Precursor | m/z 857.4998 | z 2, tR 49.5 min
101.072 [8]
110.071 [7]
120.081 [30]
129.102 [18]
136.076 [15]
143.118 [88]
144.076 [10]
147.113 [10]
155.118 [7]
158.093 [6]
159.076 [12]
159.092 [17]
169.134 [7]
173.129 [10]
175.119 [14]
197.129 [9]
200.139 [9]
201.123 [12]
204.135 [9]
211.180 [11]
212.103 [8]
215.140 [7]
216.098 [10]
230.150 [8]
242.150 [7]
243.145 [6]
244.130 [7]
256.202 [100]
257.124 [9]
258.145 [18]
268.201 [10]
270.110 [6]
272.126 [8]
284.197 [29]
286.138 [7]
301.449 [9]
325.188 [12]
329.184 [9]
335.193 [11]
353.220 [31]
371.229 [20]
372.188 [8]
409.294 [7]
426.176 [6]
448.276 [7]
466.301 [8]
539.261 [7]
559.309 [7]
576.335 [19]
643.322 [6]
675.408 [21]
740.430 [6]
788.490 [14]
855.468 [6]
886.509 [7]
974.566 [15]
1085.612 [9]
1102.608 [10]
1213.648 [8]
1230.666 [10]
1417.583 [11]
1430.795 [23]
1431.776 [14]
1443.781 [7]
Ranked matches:
- [+57.0215]-LISIQQWLVQLTSK | 70%
Precursor neutral mass: 1712.985 Da
Fragment assignments: {"147.113": "y1", "335.193": "y3", "448.276": "y4", "576.335": "y5", "675.408": "y6", "788.490": "y7", "974.566": "y8", "1430.795": "y12", "284.197": "b2", "371.229": "b3", "740.430": "b6", "129.102": "y1-H2O", "559.309": "y5-NH3", "1213.648": "y10-NH3", "353.220": "b3-H2O", "466.301": "b4-H2O", "143.118": "a1", "256.202": "a2", "173.129": "int IS-CO", "197.129": "int LT-H2O", "201.123": "int IS", "215.140": "int LT", "242.150": "int IQ", "257.124": "int QQ", "329.184": "int SIQ", "101.072": "imm Q", "159.092": "imm W"}

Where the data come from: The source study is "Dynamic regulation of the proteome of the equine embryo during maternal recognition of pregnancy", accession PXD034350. Sampled organism(s): Equus caballus. Sample details: material: embryo (conceptus). The enzyme used for digestion was trypsin. The fragmentation method was HCD, and the measurements were made on Q Exactive HF.